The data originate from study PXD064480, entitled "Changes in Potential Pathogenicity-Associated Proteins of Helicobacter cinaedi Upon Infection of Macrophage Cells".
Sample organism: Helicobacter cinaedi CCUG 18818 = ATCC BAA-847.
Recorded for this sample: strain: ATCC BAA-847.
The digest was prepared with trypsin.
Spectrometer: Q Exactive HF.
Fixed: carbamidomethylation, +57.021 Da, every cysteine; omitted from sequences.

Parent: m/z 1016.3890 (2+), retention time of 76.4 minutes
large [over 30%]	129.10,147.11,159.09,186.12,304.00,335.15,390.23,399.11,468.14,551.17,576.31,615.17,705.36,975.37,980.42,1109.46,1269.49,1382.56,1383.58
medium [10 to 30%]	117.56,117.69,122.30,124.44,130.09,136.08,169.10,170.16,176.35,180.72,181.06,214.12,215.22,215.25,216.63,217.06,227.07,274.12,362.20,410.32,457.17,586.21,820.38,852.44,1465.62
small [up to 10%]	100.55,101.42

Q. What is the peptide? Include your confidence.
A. QDDGSM(ox)LCECDEWGSVK, 0.99

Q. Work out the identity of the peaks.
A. y10 = 1269.49, y4 = 390.23, y5 = 576.31, y8 = 980.42, b4-NH3 = 399.11, y11 = 1382.56, y9 = 1109.46, y6 = 705.36, y1 = 147.11, W immonium = 159.09, y1-H2O = 129.10, y7 = 820.38, y1-NH3 = 130.09, b6-CH4SO = 586.21, int(LC) = 274.12, b2-NH3 = 227.07